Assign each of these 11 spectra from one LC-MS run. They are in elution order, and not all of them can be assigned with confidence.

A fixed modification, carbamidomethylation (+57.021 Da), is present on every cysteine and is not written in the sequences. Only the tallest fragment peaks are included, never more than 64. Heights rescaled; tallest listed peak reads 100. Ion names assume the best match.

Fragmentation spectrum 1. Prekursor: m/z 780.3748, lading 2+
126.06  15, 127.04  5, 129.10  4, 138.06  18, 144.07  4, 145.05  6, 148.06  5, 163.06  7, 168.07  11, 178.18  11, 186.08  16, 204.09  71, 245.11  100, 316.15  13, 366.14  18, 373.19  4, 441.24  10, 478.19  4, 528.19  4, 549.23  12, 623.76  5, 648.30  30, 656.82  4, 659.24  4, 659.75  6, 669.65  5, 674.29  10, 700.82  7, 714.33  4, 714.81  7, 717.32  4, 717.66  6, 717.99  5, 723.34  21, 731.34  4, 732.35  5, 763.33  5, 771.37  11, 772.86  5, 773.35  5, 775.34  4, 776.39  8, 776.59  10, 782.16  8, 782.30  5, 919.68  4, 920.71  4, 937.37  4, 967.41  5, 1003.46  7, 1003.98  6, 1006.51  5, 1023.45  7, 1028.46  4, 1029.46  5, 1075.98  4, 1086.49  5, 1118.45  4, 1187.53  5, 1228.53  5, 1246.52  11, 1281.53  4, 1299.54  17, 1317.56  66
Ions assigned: no ion series assigned
Best candidate: unassigned

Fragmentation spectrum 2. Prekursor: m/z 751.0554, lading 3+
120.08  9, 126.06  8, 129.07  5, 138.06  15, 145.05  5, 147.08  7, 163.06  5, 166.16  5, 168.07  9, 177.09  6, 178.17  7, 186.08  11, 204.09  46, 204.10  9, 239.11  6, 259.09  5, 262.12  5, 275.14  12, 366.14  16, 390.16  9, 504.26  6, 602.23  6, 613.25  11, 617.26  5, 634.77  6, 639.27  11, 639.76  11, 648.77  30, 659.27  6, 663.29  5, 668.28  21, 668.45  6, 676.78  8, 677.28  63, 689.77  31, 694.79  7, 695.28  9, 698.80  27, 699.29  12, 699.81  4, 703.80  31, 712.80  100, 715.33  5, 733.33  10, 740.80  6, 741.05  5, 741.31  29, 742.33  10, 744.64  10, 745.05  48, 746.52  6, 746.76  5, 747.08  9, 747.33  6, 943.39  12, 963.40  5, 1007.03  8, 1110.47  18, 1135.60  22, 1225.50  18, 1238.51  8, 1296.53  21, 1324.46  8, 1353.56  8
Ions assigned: no ion series assigned
Best candidate: unknown

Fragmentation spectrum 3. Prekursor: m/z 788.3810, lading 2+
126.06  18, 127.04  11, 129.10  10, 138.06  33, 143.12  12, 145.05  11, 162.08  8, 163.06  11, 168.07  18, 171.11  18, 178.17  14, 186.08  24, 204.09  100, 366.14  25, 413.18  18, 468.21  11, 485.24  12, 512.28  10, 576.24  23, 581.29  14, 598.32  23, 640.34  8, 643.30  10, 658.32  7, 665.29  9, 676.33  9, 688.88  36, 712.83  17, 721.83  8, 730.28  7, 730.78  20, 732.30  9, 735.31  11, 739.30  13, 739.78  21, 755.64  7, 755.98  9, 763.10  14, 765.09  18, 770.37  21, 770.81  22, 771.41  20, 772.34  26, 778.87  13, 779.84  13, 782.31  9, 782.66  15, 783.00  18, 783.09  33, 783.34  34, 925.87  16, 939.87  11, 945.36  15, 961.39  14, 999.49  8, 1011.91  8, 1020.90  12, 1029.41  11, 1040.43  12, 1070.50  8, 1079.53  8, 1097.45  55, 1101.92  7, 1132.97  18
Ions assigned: no ion series assigned
Best candidate: AKEEQ(+0.98)ELQ(+0.98)DIQSR - 0.20; or AKEEQELQ(+0.98)DIQ(+0.98)SR - 0.15; or AKEEQ(+0.98)ELQDIQ(+0.98)SR - 0.15; or KNWM(+15.99)VGGEGGAGGRSP - 0.15

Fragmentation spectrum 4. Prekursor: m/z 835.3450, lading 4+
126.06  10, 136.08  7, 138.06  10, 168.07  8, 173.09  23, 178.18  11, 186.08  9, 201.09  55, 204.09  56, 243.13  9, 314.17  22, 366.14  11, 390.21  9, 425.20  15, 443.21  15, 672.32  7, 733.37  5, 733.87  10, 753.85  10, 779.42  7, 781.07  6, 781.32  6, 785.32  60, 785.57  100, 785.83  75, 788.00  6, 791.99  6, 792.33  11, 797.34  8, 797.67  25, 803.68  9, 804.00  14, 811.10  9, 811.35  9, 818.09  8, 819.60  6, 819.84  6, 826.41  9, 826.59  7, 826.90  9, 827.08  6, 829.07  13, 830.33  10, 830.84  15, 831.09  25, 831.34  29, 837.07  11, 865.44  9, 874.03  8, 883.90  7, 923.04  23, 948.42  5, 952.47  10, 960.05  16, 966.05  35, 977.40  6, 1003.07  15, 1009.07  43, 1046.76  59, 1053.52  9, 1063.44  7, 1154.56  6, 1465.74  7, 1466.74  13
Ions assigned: no ion series assigned
Best candidate: no confident match

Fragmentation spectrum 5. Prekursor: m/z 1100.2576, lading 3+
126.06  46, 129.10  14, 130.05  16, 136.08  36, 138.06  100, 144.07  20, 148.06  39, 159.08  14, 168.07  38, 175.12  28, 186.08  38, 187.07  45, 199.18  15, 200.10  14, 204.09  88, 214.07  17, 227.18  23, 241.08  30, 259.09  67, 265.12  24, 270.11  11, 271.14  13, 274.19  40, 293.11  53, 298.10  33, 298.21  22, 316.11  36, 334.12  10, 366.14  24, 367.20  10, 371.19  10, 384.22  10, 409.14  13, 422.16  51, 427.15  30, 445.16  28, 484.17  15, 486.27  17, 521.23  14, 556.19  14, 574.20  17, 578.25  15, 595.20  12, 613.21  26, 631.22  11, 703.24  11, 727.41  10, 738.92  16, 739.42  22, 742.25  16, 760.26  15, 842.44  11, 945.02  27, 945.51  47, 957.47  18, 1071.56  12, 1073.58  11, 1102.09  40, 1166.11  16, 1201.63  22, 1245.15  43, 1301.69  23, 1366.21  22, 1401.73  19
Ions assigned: {"175.12": "y1 +R", "739.42": "y14++", "945.51": "y18++", "1073.58": "y21++ +GAQ", "1102.09": "y22++ +G", "1166.11": "y23++ +Q", "1201.63": "y24++ +A", "1245.15": "y25++ +S", "1301.69": "y26++ +L", "1366.21": "y27++ +Q(+0.98)", "1401.73": "y28++ +A", "227.18": "b2 +IL", "298.21": "b3 +A", "199.18": "a2", "271.14": "internal-AAQ", "371.19": "internal-PTAT", "384.22": "internal-LAAQ"}
Best candidate: ILAAQAQ(+0.98)LSAQGGAQPSVEAPAPPRPTATQ(+0.98)LTR - 0.50; or ILAAQAQ(+0.98)LSAQGGAQ(+0.98)PSVEAPAPPRPTATQLTR - 0.35

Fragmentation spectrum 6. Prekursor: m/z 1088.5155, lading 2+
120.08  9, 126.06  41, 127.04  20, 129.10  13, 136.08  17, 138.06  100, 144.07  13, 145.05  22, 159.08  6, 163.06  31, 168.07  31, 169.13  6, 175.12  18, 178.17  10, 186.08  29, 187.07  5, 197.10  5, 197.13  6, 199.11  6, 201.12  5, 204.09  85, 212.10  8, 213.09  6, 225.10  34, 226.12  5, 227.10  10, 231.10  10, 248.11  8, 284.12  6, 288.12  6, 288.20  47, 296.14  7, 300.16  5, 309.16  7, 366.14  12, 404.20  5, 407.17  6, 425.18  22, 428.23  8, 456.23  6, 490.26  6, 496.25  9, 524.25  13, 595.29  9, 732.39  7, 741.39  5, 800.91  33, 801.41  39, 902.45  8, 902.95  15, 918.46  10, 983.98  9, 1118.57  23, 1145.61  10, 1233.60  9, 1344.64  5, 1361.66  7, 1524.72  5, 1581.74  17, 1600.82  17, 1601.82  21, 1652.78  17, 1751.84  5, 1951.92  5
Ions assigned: {"175.12": "y1 +R", "288.20": "y2 +L", "490.26": "y4 +SD", "732.39": "y6 +LE", "918.46": "y8 +GQ(+0.98)", "1118.57": "y10 +SI", "1233.60": "y11 +D", "1361.66": "y12 +Q", "1524.72": "y13 +Y", "1581.74": "y14 +G", "1652.78": "y15 +A", "1751.84": "y16 +V", "1951.92": "y18 +AE", "225.10": "b2 +HS", "296.14": "b3 +A", "425.18": "b4 +E", "524.25": "b5 +V", "595.29": "b6 +A", "1344.64": "y12-NH3", "407.17": "b4-H2O", "197.10": "a2", "496.25": "a5", "288.12": "internal-SAE", "300.16": "internal-AEV", "136.08": "Imm-Y"}
Best candidate: HSAEVAGYQDSIGQ(+0.98)LESDLR - 0.98
Molecular formula: C91H142N26O36; Theoretical neutral mass: 2175.0080 Da; Error: +3.9 ppm; Cleavages seen: 14 of 19; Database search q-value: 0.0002

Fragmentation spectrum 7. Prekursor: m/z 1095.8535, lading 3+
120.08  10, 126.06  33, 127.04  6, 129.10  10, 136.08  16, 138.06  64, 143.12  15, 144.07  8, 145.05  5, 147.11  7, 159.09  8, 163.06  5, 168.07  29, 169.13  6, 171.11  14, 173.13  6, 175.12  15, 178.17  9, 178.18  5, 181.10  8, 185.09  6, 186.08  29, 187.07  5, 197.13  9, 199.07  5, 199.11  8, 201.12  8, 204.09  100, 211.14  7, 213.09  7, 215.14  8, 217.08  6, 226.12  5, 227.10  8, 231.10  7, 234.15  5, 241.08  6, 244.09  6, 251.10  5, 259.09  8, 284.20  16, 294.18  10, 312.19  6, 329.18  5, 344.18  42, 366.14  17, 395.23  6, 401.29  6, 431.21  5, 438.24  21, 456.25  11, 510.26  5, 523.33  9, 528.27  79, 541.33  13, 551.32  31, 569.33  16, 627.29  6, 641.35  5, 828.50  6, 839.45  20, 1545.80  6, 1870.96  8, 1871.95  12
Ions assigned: {"175.12": "y1 +R", "401.29": "y3 +II", "828.50": "y7", "1545.80": "y15", "1870.96": "y18 +PDI", "171.11": "b2 +AV", "284.20": "b3 +L", "143.12": "a2"}
Best candidate: AVLASMDNEN(+0.98)MHTPDIGGQ(+0.98)GTTSQAIQDIIR - 0.15; or AVLASMDNEN(+0.98)MHTPDIGGQGTTSQ(+0.98)AIQDIIR - 0.15; or AVLASMDN(+0.98)ENMHTPDIGGQ(+0.98)GTTSQAIQDIIR - 0.10; or AVLASMDN(+0.98)ENMHTPDIGGQGTTSQ(+0.98)AIQDIIR - 0.10

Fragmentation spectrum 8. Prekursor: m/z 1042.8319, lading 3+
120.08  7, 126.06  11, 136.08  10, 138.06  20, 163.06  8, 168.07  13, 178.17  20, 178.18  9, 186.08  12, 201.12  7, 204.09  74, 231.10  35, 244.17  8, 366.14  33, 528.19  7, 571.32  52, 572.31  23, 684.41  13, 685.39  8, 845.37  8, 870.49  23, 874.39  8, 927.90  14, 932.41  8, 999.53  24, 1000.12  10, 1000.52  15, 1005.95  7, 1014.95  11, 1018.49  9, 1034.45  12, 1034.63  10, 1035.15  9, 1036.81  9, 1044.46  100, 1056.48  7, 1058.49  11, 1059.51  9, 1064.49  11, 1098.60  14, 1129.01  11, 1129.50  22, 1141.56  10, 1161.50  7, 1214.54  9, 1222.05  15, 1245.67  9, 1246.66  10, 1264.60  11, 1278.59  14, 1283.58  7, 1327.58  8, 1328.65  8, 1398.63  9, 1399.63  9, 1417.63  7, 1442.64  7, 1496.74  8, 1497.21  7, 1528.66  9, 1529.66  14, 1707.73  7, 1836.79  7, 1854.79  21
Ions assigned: {"571.32": "y5", "684.41": "y6 +I", "870.49": "y7 +W", "999.53": "y8 +E", "1098.60": "y9 +V", "1245.67": "y10 +F", "1141.56": "y19++", "845.37": "b7", "1058.49": "b9 +NV", "1014.95": "b17++", "1064.49": "b18++ +V", "1129.01": "b19++ +E", "1222.05": "b20++ +W", "1278.59": "b21++ +I", "932.41": "b16-H2O++", "1005.95": "b17-H2O++", "201.12": "a2", "120.08": "Imm-F", "136.08": "Imm-Y", "1129.50": "b19++ iso1"}
Best candidate: EVDEQMLNVQN(+0.98)KN(+0.98)SSYFVEWIPNNVK - 0.30; or EVDEQMLNVQ(+0.98)NKN(+0.98)SSYFVEWIPNNVK - 0.25; or EVDEQMLNVQ(+0.98)N(+0.98)KNSSYFVEWIPNNVK - 0.15

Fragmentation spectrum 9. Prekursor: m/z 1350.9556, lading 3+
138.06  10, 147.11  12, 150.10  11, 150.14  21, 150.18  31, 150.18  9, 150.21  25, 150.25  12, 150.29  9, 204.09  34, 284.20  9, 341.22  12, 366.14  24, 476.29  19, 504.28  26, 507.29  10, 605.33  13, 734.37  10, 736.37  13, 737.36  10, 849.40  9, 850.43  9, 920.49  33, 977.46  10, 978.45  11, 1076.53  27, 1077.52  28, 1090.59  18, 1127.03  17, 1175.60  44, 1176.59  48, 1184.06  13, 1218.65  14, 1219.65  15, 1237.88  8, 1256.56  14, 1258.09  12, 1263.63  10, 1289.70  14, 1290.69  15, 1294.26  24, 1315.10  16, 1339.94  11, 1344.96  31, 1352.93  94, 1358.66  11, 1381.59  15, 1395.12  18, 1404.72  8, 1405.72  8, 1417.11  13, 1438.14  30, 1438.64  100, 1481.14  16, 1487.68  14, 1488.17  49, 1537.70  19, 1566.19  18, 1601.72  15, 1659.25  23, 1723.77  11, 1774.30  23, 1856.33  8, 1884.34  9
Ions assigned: {"147.11": "y1 +K", "507.29": "y4 +NFV", "736.37": "y6 +ND", "920.49": "y8 +AL", "1090.59": "y10 +GI", "1218.65": "y12 +GA", "1289.70": "y13 +A", "1404.72": "y14 +D", "1127.03": "y22++", "1184.06": "y23++ +N", "1315.10": "y25++ +DF", "1395.12": "y26++ +C", "1438.64": "y27++ +S", "1488.17": "y28++ +V", "1659.25": "y31++ +DQV", "1723.77": "y32++ +E", "1774.30": "y33++ +T", "1884.34": "y35++ +GY", "1256.56": "y35+++", "1294.26": "y36+++ +L", "284.20": "b3 +GIL", "341.22": "b4 +G", "504.28": "b5 +Y", "605.33": "b6 +T", "734.37": "b7 +E", "849.40": "b8 +D", "977.46": "b9 +Q", "1076.53": "b10 +V", "1175.60": "b11 +V", "1537.70": "b14 +SCD", "1381.59": "b25++", "1417.11": "b26++ +A", "1481.14": "b28++ +GA", "1566.19": "b30++ +GI", "1601.72": "b31++ +A", "476.29": "a5", "1344.96": "precursor-H2O+++", "1176.59": "b11 iso1", "1219.65": "y12 iso1", "1405.72": "y14 iso1"}
Best candidate: GILGYTEDQVVSCDFNSN(+0.98)SHSSTFDAGAGIALNDNFVK - 0.75; or GILGYTEDQVVSCDFN(+0.98)SNSHSSTFDAGAGIALNDNFVK - 0.10

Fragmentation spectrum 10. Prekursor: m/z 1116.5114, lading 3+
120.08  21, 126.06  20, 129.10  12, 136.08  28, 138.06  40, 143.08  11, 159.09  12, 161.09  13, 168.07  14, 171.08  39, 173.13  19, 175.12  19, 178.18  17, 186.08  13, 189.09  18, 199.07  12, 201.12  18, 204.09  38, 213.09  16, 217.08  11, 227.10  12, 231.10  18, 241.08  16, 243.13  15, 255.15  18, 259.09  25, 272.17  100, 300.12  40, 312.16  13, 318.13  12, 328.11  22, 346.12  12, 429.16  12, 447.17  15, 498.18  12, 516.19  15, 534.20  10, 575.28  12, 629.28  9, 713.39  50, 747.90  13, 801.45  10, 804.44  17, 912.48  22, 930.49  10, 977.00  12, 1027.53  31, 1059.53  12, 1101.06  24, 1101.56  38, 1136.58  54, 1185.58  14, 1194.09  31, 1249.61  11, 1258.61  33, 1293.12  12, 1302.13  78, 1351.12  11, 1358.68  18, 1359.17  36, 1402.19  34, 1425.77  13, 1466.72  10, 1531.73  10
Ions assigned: {"175.12": "y1 +R", "272.17": "y2 +P", "575.28": "y5 +SSE", "801.45": "y7 +LL", "930.49": "y8 +E", "1059.53": "y9 +E", "1425.77": "y12 +PIR", "713.39": "y12++", "1185.58": "y20++", "1351.12": "y23++ +SED", "189.09": "b2 +ST", "318.13": "b3 +E", "447.17": "b4 +E", "534.20": "b5 +S", "255.15": "y2-NH3", "912.48": "y8-H2O", "747.90": "y13-H3PO4++", "804.44": "y14-H3PO4++", "977.00": "y17-H3PO4++", "1027.53": "y18-H3PO4++", "1101.06": "y19-H3PO4++", "1136.58": "y20-H3PO4++", "1194.09": "y21-H3PO4++", "1258.61": "y22-H3PO4++", "1302.13": "y23-H3PO4++", "1358.68": "y24-H3PO4++", "1402.19": "y25-H3PO4++", "1466.72": "y26-H3PO4++", "171.08": "b2-H2O", "300.12": "b3-H2O", "429.16": "b4-H2O", "516.19": "b5-H2O", "629.28": "b6-H2O", "161.09": "a2", "173.13": "internal-SL-CO", "199.07": "internal-ES-H2O", "201.12": "internal-SL", "213.09": "internal-TE-H2O", "217.08": "internal-ES", "227.10": "internal-EP", "231.10": "internal-TE", "241.08": "internal-EE-H2O", "243.13": "internal-EL", "259.09": "internal-EE", "328.11": "internal-EES-H2O", "346.12": "internal-EES", "120.08": "Imm-F", "1101.56": "y19-H3PO4++ iso1", "1359.17": "y24-H3PO4++ iso1"}
Best candidate: STEESLSEDAFTESELS(+79.97)PIREELLSSEPR - 0.99
Molecular formula: C137H220N35O60P; Theoretical neutral mass: 3346.4977 Da; Error: +4.4 ppm; Cleavages seen: 13 of 28

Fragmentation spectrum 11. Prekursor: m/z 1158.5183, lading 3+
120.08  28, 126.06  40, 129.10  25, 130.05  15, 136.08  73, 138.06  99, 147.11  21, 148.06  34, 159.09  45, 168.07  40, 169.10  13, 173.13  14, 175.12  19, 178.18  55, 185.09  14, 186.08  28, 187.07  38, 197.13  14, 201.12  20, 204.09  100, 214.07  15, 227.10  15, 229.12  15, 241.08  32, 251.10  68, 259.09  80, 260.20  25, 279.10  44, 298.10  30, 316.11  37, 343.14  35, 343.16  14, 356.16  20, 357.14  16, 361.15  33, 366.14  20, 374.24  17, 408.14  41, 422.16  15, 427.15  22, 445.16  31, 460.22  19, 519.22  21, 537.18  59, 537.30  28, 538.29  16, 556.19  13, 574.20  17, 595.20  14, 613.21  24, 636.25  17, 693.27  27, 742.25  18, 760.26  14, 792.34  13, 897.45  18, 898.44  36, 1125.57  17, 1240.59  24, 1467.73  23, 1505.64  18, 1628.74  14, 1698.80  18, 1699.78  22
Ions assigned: {"147.11": "y1 +K", "260.20": "y2 +L", "374.24": "y3 +N", "537.30": "y4 +Y", "897.45": "y7 +CSI", "1125.57": "y9 +N(+0.98)I", "1240.59": "y10 +D", "1467.73": "y13 +GGL", "1698.80": "y15 +AC", "361.15": "b3 +SSW", "460.22": "b4 +V", "129.10": "y1-H2O", "343.14": "b3-H2O", "343.16": "internal-GGLD", "357.14": "internal-PSGN(+0.98)", "136.08": "Imm-Y", "159.09": "Imm-W"}
Best candidate: SSWVMTCAYAPSGN(+0.98)YVACGGLDN(+0.98)ICSIYNLK - 0.45; or SSWVMTCAYAPSGNYVACGGLDNICSIYN(+0.98)LK as its M+1 isotope - 0.25; or SSWVMTCAYAPSGN(+0.98)YVACGGLDNICSIYN(+0.98)LK - 0.15

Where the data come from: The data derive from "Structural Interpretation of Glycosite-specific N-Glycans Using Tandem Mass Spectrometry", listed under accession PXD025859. Experimental condition: organism: Mus musculus; material: brain; treatment: sialidase. Protease used: trypsin. The instrument was Orbitrap Fusion Lumos, and the fragmentation method was HCD.